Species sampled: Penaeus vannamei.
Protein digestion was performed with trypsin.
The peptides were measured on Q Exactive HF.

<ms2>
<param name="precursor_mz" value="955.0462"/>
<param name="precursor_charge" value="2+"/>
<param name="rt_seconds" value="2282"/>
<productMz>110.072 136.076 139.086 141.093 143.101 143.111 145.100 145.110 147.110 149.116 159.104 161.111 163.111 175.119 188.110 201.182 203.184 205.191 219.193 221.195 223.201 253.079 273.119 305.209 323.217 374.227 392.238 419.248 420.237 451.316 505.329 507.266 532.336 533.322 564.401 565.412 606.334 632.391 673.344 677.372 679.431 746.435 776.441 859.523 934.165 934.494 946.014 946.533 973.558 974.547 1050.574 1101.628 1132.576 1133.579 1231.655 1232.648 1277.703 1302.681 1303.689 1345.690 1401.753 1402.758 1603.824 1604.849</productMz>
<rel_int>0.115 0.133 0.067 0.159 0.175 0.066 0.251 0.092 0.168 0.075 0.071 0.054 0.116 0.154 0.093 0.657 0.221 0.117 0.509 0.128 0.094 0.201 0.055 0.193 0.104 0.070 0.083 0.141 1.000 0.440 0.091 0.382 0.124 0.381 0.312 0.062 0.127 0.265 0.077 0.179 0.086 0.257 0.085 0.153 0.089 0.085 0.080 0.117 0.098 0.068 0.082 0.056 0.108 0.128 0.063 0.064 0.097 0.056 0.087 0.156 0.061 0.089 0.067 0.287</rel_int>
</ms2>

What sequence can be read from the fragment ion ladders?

For precursor m/z 955.0462 and charge 2+: neutral mass 1908.078 Da.

y fragments, read from the C-terminus, starting with one water and one proton (19.018):
y1 451.316: +432.298 = K(+304.21)
y2 564.401: +113.085 = L/I
y3 679.431: +115.030 = D
y(n) 1050.574: +371.143 = an open gap
y(n) 1277.703: +227.129 = a gap that fits A + R, or L/I + N, or Q + V (order open)
From the last y ion up to MH+: 631.38 = an open gap

Here is the b series, read from the N-terminus and starting from a proton (1.007):
b1 420.237: +419.230 = D with the terminal +304.21
b2 533.322: +113.085 = L/I
b3 632.391: +99.069 = V
b4 746.435: +114.044 = N
b5 859.523: +113.088 = L/I
b6 973.558: +114.035 = N
b7 1101.628: +128.070 = Q
b9 1345.690: +244.062 = a gap that fits D + E (order open)
(MH+ - H2O) less the final b ion: 545.38 = a gap that fits K(+304.21) + L/I (order open)

b 1101.628 plus y 679.431 differs from the neutral mass plus two protons by 129.03 = E

(+304.21)-DIVNLNQEDIK(+304.21), calculated mass 1908.078 Da, is the peptide that was matched. Caveat: nothing in these steps tells L from I.

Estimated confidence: 99%
Fragment assignments: 392.238 is a1, 420.237 is b1, 451.316 is y1, 505.329 is a2, 533.322 is b2, 564.401 is y2, 632.391 is b3, 679.431 is y3, 746.435 is b4, 859.523 is b5, 946.533 is precursor-NH3(2+), 973.558 is b6, 1050.574 is y6, 1101.628 is b7, 1277.703 is y8, 1345.690 is b9